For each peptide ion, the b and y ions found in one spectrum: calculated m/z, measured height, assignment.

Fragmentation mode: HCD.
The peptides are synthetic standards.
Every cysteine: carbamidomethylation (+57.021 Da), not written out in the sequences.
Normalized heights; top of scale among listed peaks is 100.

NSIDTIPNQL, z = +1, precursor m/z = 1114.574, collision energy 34
132.102 | 1 y1
202.082 | 25 b2
260.160 | 32 y2
315.166 | 41 b3
374.203 | 22 y3
430.193 | 15 b4
471.256 | 100 y4
531.241 | 20 b5
584.340 | 5 y5
644.325 | 2 b6

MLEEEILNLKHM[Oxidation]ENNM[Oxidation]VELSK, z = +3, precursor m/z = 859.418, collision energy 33
147.113 | 24 y1
234.145 | 52 y2
245.132 | 100 b2
347.229 | 42 y3
374.174 | 47 b3
476.271 | 33 y4
503.217 | 12 b4
575.340 | 13 y5
632.260 | 20 b5
682.303 | 15 y11 2+
745.344 | 5 b6
746.350 | 7 y12 2+
802.892 | 8 y13 2+
836.418 | 9 y7
859.914 | 46 y14 2+
916.456 | 18 y15 2+
950.461 | 8 y8
972.998 | 12 y16 2+
1037.519 | 9 y17 2+
1079.504 | 12 y9
1102.040 | 8 y18 2+
1166.562 | 9 y19 2+
1226.539 | 7 y10
1363.598 | 18 y11
1491.693 | 5 y12

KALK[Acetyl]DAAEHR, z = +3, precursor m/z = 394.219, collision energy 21
156.593 | 8 y2 2+
175.119 | 14 y1
200.139 | 3 b2
221.114 | 10 y3 2+
242.168 | 8 b4 2+
256.632 | 30 y4 2+
292.151 | 72 y5 2+
299.682 | 28 b5 2+
312.178 | 39 y2
313.223 | 8 b3
335.200 | 20 b6 2+
349.664 | 7 y6 2+
370.719 | 5 b7 2+
434.717 | 27 y7 2+
441.220 | 100 y3
483.329 | 7 b4
491.259 | 42 y8 2+
503.769 | 2 b9 2+
512.258 | 84 y4
526.778 | 89 y9 2+
583.295 | 18 y5
598.356 | 85 b5
669.393 | 43 b6
698.322 | 27 y6
740.430 | 15 b7
868.427 | 7 y7